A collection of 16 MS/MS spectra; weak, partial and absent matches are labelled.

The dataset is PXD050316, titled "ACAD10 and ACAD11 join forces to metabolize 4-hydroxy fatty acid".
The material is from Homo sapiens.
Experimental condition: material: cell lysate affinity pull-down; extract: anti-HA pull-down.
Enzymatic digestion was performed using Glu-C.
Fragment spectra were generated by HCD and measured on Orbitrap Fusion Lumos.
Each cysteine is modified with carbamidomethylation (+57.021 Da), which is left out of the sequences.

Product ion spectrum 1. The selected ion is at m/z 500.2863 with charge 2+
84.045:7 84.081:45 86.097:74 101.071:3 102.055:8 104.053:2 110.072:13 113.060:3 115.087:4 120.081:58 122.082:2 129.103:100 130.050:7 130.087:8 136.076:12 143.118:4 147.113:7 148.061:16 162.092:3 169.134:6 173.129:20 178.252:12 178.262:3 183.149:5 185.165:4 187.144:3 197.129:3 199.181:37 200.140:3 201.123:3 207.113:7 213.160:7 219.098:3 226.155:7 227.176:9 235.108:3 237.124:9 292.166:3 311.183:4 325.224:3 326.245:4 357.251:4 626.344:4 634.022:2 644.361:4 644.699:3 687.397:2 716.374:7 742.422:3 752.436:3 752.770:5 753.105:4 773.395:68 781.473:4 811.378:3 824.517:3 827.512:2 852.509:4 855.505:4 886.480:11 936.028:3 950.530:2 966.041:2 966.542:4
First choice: LLGPRPFAE
Estimated probability: 0.75
Explained peaks: 148.061 is y1+, 219.098 is y2+, 716.374 is y6+, 773.395 is y7+, 886.480 is y8+, 227.176 is b2+, 781.473 is b7+, 852.509 is b8+, 130.050 is y1-H2O+, 199.181 is a2+, 824.517 is a8+, 311.183 is internal GPR, 84.045 is immonium E-H2O, 86.097 is immonium L/I, 102.055 is immonium E, 120.081 is immonium F

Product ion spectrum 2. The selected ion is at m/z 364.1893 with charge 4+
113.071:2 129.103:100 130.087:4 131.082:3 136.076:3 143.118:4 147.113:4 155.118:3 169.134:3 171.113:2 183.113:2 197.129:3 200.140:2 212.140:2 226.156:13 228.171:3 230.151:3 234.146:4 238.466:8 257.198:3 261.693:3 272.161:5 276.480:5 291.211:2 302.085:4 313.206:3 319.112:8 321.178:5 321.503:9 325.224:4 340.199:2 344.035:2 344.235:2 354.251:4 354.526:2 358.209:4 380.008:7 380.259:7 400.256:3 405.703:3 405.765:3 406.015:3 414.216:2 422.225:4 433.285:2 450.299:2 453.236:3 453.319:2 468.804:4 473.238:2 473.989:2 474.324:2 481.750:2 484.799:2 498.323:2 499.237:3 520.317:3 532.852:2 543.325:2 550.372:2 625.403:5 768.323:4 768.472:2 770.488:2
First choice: no confident match

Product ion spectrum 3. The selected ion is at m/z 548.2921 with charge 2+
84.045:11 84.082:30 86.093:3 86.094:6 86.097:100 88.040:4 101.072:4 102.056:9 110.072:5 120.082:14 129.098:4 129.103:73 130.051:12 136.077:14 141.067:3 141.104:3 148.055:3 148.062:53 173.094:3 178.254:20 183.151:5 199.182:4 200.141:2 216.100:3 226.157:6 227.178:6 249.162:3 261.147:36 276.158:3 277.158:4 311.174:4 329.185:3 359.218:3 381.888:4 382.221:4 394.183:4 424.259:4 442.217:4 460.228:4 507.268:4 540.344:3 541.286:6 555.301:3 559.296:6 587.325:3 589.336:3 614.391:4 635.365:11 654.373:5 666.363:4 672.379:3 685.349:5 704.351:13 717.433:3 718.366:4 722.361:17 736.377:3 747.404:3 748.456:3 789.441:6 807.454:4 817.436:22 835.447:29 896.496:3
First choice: EAKMVYLLE
Estimated probability: 0.98
Modified residues: none | Elemental formula: C50H82N10O15S
Explained peaks: 148.062 is y1+, 261.147 is y2+, 329.185 is b3+, 460.228 is b4+, 559.296 is b5+, 722.361 is b6+, 835.447 is b7+, 130.051 is y1-H2O+, 311.174 is b3-H2O+, 442.217 is b4-H2O+, 541.286 is b5-H2O+, 704.351 is b6-H2O+, 817.436 is b7-H2O+, 102.056 is a1+, 173.094 is a2+, 807.454 is a7+, 199.182 is internal LL-CO, 200.141 is internal AK, 227.178 is internal LL, 249.162 is internal YL-CO, 277.158 is internal YL, 394.183 is internal MVY, 507.268 is internal MVYL, 84.045 is immonium E-H2O, 84.082 is immonium K-NH3, 86.097 is immonium L/I, 136.077 is immonium Y

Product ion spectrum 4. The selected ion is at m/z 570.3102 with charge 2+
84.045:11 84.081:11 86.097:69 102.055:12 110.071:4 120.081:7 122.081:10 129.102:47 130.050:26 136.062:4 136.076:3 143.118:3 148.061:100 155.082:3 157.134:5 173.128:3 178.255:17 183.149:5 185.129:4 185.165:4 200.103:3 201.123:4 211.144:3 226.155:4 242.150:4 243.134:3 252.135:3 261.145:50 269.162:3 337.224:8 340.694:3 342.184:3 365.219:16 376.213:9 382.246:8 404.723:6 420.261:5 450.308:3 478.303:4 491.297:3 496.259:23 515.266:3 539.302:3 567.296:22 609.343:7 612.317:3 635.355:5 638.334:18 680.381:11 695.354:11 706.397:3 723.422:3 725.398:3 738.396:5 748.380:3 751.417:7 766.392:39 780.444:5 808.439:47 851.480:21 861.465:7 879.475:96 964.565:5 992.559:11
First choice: LPGPLMAAGALE
Estimated probability: 0.99
Modified residues: none | Elemental formula: C51H86N12O15S
Explained peaks: 148.061 is y1+, 261.145 is y2+, 211.144 is b2+, 365.219 is b4+, 478.303 is b5+, 609.343 is b6+, 680.381 is b7+, 751.417 is b8+, 808.439 is b9+, 879.475 is b10+, 992.559 is b11+, 130.050 is y1-H2O+, 243.134 is y2-H2O+, 861.465 is b10-H2O+, 183.149 is a2+, 337.224 is a4+, 450.308 is a5+, 723.422 is a8+, 780.444 is a9+, 851.480 is a10+, 964.565 is a11+, 155.082 is internal PG, 157.134 is internal AL-CO, 185.129 is internal AL, 200.103 is internal AAG, 242.150 is internal GAL, 252.135 is internal PGP, 342.184 is internal PLM, 496.259 is internal PGPLM, 567.296 is internal PGPLMA, 84.045 is immonium E-H2O, 86.097 is immonium L/I, 102.055 is immonium E

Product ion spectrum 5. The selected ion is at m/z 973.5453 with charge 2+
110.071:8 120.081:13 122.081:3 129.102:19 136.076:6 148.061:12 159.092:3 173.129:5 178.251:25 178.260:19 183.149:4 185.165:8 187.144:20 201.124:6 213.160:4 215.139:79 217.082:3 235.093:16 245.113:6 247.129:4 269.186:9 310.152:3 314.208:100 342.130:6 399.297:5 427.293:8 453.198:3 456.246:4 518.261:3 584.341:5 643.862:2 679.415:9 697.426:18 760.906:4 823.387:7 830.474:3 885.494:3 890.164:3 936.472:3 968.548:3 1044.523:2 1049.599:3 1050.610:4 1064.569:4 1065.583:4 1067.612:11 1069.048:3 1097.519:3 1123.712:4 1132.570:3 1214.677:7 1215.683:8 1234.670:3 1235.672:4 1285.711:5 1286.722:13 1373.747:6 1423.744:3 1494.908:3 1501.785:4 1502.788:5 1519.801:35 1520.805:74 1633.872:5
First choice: TLVIPSTGIKLPSSVFASE
Estimated probability: 0.99
Modified residues: none | Elemental formula: C89H148N20O28
Explained peaks: 148.061 is y1+, 235.093 is y2+, 453.198 is y4+, 823.387 is y8+, 936.472 is y9+, 1064.569 is y10+, 1234.670 is y12+, 1519.801 is y15+, 215.139 is b2+, 314.208 is b3+, 427.293 is b4+, 1123.712 is b11+, 217.082 is y2-H2O+, 1501.785 is y15-H2O+, 1502.788 is y15-NH3+, 187.144 is a2+, 399.297 is a4+, 185.165 is internal LV-CO, 213.160 is internal LV, 456.246 is internal PSTGI, 518.261 is internal PSSVF, 584.341 is internal PSTGIK, 120.081 is immonium F, 1235.672 is y12+ 13C

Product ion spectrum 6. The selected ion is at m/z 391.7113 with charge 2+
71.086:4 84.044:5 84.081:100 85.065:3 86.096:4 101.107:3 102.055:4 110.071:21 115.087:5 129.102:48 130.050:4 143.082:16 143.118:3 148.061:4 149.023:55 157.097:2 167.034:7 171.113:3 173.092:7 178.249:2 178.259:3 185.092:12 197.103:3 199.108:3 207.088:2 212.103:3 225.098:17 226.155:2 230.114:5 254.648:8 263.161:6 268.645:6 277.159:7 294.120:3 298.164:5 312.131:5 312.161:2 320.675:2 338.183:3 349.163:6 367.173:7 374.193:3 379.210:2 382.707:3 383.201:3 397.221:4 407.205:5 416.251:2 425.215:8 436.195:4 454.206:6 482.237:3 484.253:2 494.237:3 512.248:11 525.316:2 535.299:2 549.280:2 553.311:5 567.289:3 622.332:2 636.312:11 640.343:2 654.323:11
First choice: KSSLHPN
Estimated probability: 0.35
Explained peaks: 230.114 is y2+, 367.173 is y3+, 567.289 is y5+, 654.323 is y6+, 416.251 is b4+, 553.311 is b5+, 277.159 is b5++, 212.103 is y2-H2O+, 349.163 is y3-H2O+, 549.280 is y5-H2O+, 636.312 is y6-H2O+, 199.108 is b2-NH3+, 535.299 is b5-H2O+, 268.645 is b5-NH3++, 101.107 is a1+, 525.316 is a5+, 382.707 is precursor-H2O++, 383.201 is precursor-NH3++, 84.081 is immonium K-NH3, 86.096 is immonium L/I, 110.071 is immonium H

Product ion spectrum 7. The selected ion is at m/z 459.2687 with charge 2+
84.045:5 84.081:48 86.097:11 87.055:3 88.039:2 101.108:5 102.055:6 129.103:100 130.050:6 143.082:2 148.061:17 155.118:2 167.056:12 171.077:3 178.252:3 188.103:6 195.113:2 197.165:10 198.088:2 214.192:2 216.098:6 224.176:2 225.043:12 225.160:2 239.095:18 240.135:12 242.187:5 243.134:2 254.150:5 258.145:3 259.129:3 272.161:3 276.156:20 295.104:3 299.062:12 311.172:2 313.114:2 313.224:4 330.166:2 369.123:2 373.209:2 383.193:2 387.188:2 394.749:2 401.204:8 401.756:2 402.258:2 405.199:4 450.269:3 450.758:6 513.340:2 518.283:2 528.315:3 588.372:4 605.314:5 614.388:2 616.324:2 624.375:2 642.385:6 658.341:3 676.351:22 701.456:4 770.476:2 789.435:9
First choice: KIASLEKE
Estimated probability: 0.99
Modified residues: none | Elemental formula: C40H72N10O14
Explained peaks: 148.061 is y1+, 276.156 is y2+, 405.199 is y3+, 518.283 is y4+, 605.314 is y5+, 676.351 is y6+, 789.435 is y7+, 242.187 is b2+, 313.224 is b3+, 513.340 is b5+, 642.385 is b6+, 770.476 is b7+, 130.050 is y1-H2O+, 258.145 is y2-H2O+, 259.129 is y2-NH3+, 387.188 is y3-H2O+, 658.341 is y6-H2O+, 330.166 is y6-NH3++, 224.176 is b2-H2O+, 225.160 is b2-NH3+, 624.375 is b6-H2O+, 101.108 is a1+, 214.192 is a2+, 614.388 is a6+, 450.269 is precursor-H2O++, 450.758 is precursor-NH3++, 254.150 is internal IAS-H2O, 272.161 is internal IAS, 401.204 is internal ASLE, 84.045 is immonium E-H2O, 84.081 is immonium K-NH3, 86.097 is immonium L/I, 102.055 is immonium E

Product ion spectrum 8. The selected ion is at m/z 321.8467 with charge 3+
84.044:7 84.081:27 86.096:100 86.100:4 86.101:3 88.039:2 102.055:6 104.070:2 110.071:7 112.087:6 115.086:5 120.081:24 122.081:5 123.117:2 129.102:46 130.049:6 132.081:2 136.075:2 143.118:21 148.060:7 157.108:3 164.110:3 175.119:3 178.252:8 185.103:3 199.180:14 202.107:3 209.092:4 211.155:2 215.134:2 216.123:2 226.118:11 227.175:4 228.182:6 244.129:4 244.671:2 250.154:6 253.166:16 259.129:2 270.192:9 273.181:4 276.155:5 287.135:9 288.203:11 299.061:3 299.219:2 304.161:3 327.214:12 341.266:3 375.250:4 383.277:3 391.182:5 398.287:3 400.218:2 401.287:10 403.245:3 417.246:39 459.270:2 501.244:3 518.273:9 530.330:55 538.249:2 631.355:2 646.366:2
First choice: GLRVFDKE
Estimated probability: 0.95
Modified residues: none | Elemental formula: C43H70N12O13
Explained peaks: 148.060 is y1+, 276.155 is y2+, 391.182 is y3+, 538.249 is y4+, 327.214 is b3+, 164.110 is b3++, 130.049 is y1-H2O+, 259.129 is y2-NH3+, 143.118 is a2+, 299.219 is a3+, 403.245 is internal RVF, 518.273 is internal RVFD, 84.044 is immonium E-H2O, 84.081 is immonium K-NH3, 86.096 is immonium L/I, 88.039 is immonium D, 102.055 is immonium E, 112.087 is immonium R-NH3, 120.081 is immonium F

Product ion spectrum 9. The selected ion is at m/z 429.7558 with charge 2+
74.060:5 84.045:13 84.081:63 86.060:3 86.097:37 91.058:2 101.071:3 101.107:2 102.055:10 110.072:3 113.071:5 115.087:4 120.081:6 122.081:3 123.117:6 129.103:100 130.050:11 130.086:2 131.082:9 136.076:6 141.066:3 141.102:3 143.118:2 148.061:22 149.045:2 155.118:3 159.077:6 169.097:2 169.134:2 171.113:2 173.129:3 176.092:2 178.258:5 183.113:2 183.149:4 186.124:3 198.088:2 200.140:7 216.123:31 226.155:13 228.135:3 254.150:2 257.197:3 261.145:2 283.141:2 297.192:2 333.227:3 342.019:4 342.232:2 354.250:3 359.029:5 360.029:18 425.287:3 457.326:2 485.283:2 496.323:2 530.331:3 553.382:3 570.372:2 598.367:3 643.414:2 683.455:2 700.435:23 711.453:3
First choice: GTGLRLLE
Estimated probability: 0.98
Modified residues: none | Elemental formula: C37H67N11O12
Explained peaks: 148.061 is y1+, 261.145 is y2+, 530.331 is y4+, 643.414 is y5+, 700.435 is y6+, 159.077 is b2+, 485.283 is b5+, 598.367 is b6+, 711.453 is b7+, 130.050 is y1-H2O+, 141.066 is b2-H2O+, 198.088 is b3-H2O+, 131.082 is a2+, 570.372 is a6+, 683.455 is a7+, 74.060 is immonium T, 84.045 is immonium E-H2O, 86.097 is immonium L/I, 102.055 is immonium E

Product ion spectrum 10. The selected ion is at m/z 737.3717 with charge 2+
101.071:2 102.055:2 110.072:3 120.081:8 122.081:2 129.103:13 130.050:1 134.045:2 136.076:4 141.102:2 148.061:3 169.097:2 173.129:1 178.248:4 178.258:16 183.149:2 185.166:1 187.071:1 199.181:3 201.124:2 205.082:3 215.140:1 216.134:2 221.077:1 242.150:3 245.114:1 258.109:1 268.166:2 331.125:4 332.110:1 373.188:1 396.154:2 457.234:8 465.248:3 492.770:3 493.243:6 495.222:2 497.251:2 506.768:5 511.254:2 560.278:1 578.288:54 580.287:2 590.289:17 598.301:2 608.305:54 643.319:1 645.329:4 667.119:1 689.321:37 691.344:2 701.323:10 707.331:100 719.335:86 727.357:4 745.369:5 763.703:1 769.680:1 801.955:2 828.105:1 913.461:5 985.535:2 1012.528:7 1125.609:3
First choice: not identified

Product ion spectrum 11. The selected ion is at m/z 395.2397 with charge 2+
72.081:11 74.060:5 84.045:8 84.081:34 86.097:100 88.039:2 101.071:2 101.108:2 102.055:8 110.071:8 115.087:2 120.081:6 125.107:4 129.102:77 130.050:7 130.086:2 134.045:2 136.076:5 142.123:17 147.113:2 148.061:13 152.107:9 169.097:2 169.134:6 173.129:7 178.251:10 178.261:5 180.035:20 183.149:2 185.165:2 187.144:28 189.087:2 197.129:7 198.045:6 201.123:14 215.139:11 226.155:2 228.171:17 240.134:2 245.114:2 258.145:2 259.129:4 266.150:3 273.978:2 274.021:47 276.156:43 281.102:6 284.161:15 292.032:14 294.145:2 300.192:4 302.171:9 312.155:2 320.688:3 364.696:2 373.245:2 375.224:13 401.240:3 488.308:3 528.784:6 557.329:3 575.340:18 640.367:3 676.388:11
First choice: LTSLVKE
Estimated probability: 0.95
Modified residues: none | Elemental formula: C35H64N8O12
Explained peaks: 148.061 is y1+, 276.156 is y2+, 375.224 is y3+, 488.308 is y4+, 575.340 is y5+, 676.388 is y6+, 215.139 is b2+, 302.171 is b3+, 130.050 is y1-H2O+, 258.145 is y2-H2O+, 259.129 is y2-NH3+, 557.329 is y5-H2O+, 197.129 is b2-H2O+, 284.161 is b3-H2O+, 187.144 is a2+, 173.129 is internal SL-CO, 189.087 is internal TS, 201.123 is internal SL, 228.171 is internal VK, 300.192 is internal SLV, 401.240 is internal TSLV, 72.081 is immonium V, 74.060 is immonium T, 84.045 is immonium E-H2O, 84.081 is immonium K-NH3, 86.097 is immonium L/I, 101.108 is immonium K, 102.055 is immonium E

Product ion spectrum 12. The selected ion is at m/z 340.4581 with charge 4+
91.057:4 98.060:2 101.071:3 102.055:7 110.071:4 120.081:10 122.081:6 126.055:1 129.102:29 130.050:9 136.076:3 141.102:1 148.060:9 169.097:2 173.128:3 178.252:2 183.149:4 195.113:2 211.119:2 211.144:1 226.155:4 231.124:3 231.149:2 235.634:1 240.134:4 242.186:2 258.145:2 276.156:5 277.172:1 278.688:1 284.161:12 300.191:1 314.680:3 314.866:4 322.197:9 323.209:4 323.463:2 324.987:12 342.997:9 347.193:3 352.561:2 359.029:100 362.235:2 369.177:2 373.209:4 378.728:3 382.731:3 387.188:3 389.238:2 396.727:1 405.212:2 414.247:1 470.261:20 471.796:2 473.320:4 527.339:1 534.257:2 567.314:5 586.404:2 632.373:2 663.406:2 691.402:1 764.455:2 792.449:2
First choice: TVRRDKTLLKE
Estimated probability: 0.90
Modified residues: none | Elemental formula: C58H107N19O18
Explained peaks: 148.060 is y1+, 276.156 is y2+, 389.238 is y3+, 314.680 is b5++, 378.728 is b6++, 130.050 is y1-H2O+, 258.145 is y2-H2O+, 173.128 is a2+, 102.055 is immonium E

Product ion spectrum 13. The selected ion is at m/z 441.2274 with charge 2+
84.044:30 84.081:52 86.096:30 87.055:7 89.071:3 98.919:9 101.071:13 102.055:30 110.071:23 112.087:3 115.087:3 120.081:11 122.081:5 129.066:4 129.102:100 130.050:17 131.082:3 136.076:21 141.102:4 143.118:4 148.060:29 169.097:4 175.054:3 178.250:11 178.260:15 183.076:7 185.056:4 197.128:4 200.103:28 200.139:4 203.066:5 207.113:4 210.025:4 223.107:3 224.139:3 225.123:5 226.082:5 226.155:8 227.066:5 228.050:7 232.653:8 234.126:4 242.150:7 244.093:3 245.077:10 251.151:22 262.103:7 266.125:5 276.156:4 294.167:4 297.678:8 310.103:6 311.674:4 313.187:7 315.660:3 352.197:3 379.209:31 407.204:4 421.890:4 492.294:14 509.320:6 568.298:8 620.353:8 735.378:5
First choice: LHQLQNE
Estimated probability: 0.85
Modified residues: none | Elemental formula: C37H60N12O13
Explained peaks: 148.060 is y1+, 262.103 is y2+, 251.151 is b2+, 379.209 is b3+, 492.294 is b4+, 620.353 is b5+, 130.050 is y1-H2O+, 244.093 is y2-H2O+, 245.077 is y2-NH3+, 84.044 is immonium E-H2O, 86.096 is immonium L/I, 87.055 is immonium N, 101.071 is immonium Q, 102.055 is immonium E, 110.071 is immonium H

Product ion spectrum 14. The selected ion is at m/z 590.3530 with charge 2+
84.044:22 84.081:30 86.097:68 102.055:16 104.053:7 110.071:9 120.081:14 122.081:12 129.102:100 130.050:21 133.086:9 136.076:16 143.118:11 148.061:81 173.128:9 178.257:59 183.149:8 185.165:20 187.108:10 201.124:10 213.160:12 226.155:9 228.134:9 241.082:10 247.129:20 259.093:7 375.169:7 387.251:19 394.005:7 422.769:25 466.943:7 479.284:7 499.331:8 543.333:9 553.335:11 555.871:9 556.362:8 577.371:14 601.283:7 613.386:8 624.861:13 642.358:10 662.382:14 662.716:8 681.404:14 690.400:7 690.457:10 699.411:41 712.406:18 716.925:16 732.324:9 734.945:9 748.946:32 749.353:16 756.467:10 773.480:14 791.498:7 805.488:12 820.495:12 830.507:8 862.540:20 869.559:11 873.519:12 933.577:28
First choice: LPGLPLVTAAVE
Estimated probability: 0.90
Modified residues: none | Elemental formula: C55H94N12O16
Explained peaks: 148.061 is y1+, 247.129 is y2+, 690.457 is b7+, 791.498 is b8+, 862.540 is b9+, 933.577 is b10+, 130.050 is y1-H2O+, 183.149 is a2+, 553.335 is internal PLVTAA, 577.371 is internal PGLPLV, 84.044 is immonium E-H2O, 86.097 is immonium L/I, 102.055 is immonium E

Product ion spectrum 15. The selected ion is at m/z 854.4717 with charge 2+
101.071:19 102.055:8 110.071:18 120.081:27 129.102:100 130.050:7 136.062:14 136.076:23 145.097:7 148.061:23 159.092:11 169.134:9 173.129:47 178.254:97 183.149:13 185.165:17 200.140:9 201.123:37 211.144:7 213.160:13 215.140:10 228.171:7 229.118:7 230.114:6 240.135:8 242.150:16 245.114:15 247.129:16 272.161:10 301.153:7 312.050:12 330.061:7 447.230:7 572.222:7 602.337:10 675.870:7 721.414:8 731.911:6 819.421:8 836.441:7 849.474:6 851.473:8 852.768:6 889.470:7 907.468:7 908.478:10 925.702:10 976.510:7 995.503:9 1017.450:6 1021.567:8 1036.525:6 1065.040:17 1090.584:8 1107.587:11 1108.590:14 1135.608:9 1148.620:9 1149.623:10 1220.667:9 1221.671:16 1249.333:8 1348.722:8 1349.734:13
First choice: TVATQFKMSLLQLVE
Estimated probability: 0.99
Modified residues: none | Elemental formula: C77H130N18O23S
Explained peaks: 148.061 is y1+, 247.129 is y2+, 201.123 is b2+, 272.161 is b3+, 907.468 is b8+, 1107.587 is b10+, 1220.667 is b11+, 1348.722 is b12+, 130.050 is y1-H2O+, 229.118 is y2-H2O+, 173.129 is a2+, 301.153 is internal ATQ, 101.071 is immonium Q, 102.055 is immonium E, 120.081 is immonium F, 1108.590 is b10+ 13C, 1349.734 is b12+ 13C

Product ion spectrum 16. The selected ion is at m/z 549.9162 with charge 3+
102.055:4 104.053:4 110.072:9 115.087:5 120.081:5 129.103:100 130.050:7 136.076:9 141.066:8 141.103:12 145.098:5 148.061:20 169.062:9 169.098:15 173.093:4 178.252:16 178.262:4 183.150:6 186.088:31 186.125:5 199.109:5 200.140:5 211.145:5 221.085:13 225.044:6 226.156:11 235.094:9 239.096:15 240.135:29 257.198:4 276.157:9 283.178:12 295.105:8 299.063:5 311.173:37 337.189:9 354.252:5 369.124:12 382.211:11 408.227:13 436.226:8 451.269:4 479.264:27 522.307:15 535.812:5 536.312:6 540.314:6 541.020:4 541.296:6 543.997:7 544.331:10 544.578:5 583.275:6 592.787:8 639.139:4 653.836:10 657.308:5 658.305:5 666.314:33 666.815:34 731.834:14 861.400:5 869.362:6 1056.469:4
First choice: ANMPDRWGHSGYKE
Estimated probability: 0.90
Modified residues: none | Elemental formula: C71H102N22O22S
Explained peaks: 148.061 is y1+, 276.157 is y2+, 583.275 is y5+, 666.314 is y11++, 731.834 is y12++, 186.088 is b2+, 130.050 is y1-H2O+, 657.308 is y11-H2O++, 169.062 is b2-NH3+, 102.055 is immonium E, 104.053 is immonium M, 110.072 is immonium H, 136.076 is immonium Y, 666.815 is y11++ 13C